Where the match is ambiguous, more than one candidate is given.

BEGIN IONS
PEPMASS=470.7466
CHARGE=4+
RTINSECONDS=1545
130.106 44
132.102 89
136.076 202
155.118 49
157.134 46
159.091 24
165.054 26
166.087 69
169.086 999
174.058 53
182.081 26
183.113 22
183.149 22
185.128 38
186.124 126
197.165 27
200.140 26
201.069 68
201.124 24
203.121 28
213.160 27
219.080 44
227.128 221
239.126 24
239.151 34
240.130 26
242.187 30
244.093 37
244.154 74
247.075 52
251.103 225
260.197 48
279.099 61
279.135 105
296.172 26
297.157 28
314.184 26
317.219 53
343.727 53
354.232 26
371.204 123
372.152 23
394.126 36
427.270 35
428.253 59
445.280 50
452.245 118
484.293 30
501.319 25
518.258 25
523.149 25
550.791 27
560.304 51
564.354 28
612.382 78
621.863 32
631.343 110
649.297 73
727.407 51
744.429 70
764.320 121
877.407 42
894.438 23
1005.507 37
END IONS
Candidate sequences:
1) MDYDVRDIKLADQGKL (99%)
PTMs: none; Monoisotopic mass: 1878.9509 Da; Mass error: +3.4 ppm; Source protein: Adenosylhomocysteinase (ahcY, A0A0K2G8F8); Neutral mass: 1878.957 Da
Marked peaks: 132.102 is y1; 136.076 is immonium Y; 219.080 is a2; 242.187 is y2-H2O; 247.075 is b2; 260.197 is y2; 314.184 is internal-QGK; 317.219 is y3; 371.204 is internal-DVR; 372.152 is internal-ADQG; 394.126 is internal-DYD; 427.270 is y4-H2O; 428.253 is y4-NH3; 445.280 is y4; 560.304 is y5; 631.343 is y6; 727.407 is y7-NH3; 744.429 is y7

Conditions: The biological source of the sample is Nitrospira moscoviensis. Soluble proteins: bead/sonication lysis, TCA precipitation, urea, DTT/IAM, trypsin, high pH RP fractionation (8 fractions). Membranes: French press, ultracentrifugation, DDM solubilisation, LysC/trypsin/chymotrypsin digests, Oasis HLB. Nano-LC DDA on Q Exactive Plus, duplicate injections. Experimental condition: strain: M-1; genome: NZ_CP011801.1; material: cells; medium: NOB mineral salts medium with nitrite; setting: membrane bioreactor, steady state; extract: membrane protein fraction (DDM solubilised). Cleaved with chymotrypsin.